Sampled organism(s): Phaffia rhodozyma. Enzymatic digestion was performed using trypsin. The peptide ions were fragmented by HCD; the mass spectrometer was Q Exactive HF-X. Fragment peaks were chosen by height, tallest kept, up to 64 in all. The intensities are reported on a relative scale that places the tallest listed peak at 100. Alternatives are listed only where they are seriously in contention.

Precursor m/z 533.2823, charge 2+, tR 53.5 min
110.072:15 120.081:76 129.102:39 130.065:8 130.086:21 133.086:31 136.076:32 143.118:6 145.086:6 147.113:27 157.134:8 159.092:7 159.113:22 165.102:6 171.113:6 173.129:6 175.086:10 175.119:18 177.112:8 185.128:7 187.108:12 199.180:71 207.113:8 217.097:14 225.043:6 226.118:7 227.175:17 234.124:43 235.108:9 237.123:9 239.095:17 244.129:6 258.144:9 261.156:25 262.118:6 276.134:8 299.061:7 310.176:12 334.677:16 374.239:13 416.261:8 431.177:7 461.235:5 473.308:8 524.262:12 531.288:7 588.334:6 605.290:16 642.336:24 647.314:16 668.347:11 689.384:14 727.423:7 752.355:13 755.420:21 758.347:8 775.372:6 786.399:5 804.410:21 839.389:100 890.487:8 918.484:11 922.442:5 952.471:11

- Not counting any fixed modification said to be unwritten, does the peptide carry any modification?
  No reportable modification.

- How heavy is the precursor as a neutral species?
  1064.550 Da [(m/z − 1.00728) × 2].

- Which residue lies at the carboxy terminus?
  Arginine (R).

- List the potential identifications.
  IISFAETER [99%]

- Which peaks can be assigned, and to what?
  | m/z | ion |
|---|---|
| 120.081 | imm(F) |
| 175.119 | y1 |
| 199.180 | a2 |
| 227.175 | b2 |
| 431.177 | AETE internal |
| 605.290 | y5 |
| 752.355 | y6 |
| 839.389 | y7 |
| 952.471 | y8 |
Looks chimeric with: NFDTDVLNK/2 at m/z 533.26, with y1 147.113, y2 261.156, b2 262.118, y3 374.239, y4 473.308, y5 588.334, y6 689.384, y7 804.410